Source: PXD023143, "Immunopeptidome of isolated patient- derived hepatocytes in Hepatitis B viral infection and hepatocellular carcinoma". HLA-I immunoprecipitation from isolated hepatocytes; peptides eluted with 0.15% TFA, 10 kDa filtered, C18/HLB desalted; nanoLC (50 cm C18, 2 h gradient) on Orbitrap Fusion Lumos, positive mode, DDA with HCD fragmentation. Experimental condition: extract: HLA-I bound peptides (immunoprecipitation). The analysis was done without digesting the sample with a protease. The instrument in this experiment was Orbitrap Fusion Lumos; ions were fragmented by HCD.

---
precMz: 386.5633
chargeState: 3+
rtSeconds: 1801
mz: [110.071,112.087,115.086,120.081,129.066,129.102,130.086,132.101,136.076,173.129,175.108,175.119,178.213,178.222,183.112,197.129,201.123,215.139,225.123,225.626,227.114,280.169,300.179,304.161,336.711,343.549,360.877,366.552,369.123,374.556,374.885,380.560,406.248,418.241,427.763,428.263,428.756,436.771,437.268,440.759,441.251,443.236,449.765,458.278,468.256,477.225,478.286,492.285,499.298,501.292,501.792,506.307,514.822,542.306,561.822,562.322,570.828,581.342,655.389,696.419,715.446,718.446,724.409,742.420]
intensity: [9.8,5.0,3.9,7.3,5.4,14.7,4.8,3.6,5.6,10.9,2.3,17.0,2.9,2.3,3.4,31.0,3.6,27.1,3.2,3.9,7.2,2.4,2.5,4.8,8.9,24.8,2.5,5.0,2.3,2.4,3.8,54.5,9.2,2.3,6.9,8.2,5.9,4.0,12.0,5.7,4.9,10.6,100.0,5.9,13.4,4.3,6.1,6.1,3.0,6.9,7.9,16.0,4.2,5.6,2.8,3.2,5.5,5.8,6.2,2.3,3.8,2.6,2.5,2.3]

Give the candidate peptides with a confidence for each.
#1 EISRLVRER - 99%

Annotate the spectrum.
y_1 175.119 | y_2 304.161 | y_4(2+) 280.169 | y_5(2+) 336.711 | y_7(2+) 458.278 | y_8(2+) 514.822 | y_8(3+) 343.549 | b_5(2+) 300.179 | b_7(2+) 427.763 | b_8(2+) 492.285 | y_3-NH3 443.236 | y_4-NH3 542.306 | y_5-NH3 655.389 | y_6-NH3(2+) 406.248 | y_7-NH3(2+) 449.765 | y_8-NH3(2+) 506.307 | b_2-H2O 225.123 | b_4-H2O 468.256 | b_5-H2O 581.342 | a_2 215.139 | p-H2O(3+) 380.560 | internal IS-CO 173.129 | internal IS-H2O 183.112 | internal IS 201.123 | immonium R-NH3 112.087